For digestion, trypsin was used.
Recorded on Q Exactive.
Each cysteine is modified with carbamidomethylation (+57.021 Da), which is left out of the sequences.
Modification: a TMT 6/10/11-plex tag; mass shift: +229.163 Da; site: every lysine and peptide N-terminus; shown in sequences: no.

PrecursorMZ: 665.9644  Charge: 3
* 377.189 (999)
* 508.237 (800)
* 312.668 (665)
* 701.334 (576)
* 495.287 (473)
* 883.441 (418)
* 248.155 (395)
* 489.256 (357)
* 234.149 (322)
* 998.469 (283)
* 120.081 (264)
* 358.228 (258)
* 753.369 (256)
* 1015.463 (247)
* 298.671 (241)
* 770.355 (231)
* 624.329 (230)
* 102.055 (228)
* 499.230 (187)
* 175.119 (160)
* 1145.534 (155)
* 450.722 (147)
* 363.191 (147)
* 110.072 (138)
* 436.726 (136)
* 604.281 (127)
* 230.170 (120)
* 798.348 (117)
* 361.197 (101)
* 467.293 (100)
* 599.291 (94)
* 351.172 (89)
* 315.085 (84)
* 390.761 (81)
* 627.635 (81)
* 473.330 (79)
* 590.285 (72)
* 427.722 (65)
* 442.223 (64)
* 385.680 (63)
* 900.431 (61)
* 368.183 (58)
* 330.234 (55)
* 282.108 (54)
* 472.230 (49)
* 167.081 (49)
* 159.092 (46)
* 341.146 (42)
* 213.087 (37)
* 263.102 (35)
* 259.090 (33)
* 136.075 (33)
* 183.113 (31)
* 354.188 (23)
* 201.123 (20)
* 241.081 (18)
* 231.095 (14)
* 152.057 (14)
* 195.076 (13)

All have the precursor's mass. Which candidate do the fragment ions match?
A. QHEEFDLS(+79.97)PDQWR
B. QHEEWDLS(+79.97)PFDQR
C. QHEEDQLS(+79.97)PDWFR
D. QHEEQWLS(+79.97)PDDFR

A
b and y ion matches: 16 for A, 7 for B, 7 for C and 7 for D.

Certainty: firm
Peaks accounted for: 102.055 (imm E), 110.072 (imm H), 120.081 (imm F), 159.092 (imm W), 175.119 (y1), 213.087 (PD internal), 230.170 (whole tag), 231.095 (EE-CO internal), 241.081 (EE-H2O internal), 259.090 (EE internal), 263.102 (FD internal), 312.668 (b3²⁺), 330.234 (a1), 341.146 (PDQ internal), 351.172 (y5²⁺), 358.228 (b1), 361.197 (y2), 368.183 (b4-H2O²⁺), 377.189 (b4²⁺), 385.680 (y6-H3PO4²⁺), 442.223 (y7-H3PO4²⁺), 450.722 (b5²⁺), 467.293 (a2), 472.230 (y3-NH3), 489.256 (y3), 495.287 (b2), 499.230 (b6-H2O²⁺), 508.237 (b6²⁺), 599.291 (b8-H3PO4²⁺), 604.281 (y4), 624.329 (b3), 701.334 (y5), 753.369 (b4), 770.355 (y6-H3PO4), 883.441 (y7-H3PO4), 900.431 (b5), 998.469 (y8-H3PO4), 1015.463 (b6), 1145.534 (y9-H3PO4)